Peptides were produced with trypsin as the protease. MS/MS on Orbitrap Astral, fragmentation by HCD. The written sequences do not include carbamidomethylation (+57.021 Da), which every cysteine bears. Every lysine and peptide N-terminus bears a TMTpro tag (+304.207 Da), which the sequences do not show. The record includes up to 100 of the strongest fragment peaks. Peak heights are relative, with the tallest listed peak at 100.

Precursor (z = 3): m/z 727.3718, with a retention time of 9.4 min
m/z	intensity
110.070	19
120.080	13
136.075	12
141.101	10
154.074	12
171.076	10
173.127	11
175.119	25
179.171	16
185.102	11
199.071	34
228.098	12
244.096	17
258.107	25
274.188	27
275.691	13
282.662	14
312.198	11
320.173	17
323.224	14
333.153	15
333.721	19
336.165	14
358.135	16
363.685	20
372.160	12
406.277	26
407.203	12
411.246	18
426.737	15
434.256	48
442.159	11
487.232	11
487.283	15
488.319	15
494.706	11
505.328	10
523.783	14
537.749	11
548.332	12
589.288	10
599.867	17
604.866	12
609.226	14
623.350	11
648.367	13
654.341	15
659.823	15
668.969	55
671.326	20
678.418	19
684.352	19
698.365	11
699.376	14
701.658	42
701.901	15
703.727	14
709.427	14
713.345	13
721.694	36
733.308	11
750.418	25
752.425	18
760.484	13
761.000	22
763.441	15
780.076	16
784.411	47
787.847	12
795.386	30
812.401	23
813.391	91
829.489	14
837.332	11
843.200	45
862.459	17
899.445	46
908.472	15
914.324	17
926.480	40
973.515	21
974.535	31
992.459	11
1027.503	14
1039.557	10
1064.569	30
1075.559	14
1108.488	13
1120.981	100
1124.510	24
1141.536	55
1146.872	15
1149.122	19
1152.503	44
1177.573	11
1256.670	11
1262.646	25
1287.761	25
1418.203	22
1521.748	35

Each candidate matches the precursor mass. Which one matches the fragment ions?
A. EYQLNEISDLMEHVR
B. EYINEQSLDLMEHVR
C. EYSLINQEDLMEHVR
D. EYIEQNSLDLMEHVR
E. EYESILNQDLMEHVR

Final answer: E, EYESILNQDLMEHVR.

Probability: 0.99
Interpreted peaks:
110.070 → imm. H
136.075 → imm. Y
175.119 → y1
274.188 → y2
336.165 → y5++
358.135 → internal NQD
411.246 → y3
434.256 → b1
671.326 → y5
684.352 → y11++
698.365 → a3
721.694 → prec-NH3+++
784.411 → y6
795.386 → b4-H2O
813.391 → b4
899.445 → y7
908.472 → b5-H2O
926.480 → b5
1027.503 → y8
1039.557 → b6
1124.510 → y9-NH3
1141.536 → y9